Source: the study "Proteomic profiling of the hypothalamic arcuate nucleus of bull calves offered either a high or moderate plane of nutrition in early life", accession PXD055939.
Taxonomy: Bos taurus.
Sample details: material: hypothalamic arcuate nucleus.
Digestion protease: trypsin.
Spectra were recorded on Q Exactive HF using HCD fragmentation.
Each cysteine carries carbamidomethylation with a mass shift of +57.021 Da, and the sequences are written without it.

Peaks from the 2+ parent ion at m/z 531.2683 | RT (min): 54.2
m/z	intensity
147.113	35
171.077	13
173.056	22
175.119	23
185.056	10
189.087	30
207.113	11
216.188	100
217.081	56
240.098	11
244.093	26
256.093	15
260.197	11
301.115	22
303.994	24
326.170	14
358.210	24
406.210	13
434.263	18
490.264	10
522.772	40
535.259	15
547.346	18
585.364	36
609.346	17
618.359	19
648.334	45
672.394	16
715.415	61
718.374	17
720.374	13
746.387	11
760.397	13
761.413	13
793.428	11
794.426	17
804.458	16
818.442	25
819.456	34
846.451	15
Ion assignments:
y1: 147.113
b2: 173.056
b3: 244.093
b4: 301.115
y3: 406.210
y4: 535.259
y5: 648.334
y6: 761.413
y7: 818.442
Sequence: DGAGILECVK (prob. 99%)
Modifications: only the fixed ones
Molecular formula: C44H76N12O16S
Monoisotopic mass: 1060.5223 Da
Error: -0.2 ppm
Intensity explained: 23%
Bond coverage: 7 of 9
Protein match: Mitochondrial outer membrane protein SLC25A46 (SLC25A46, A0AAA9SRY9)
Position in protein: 299-308
Residues whose order the peaks leave open: D1-G2, C8-V9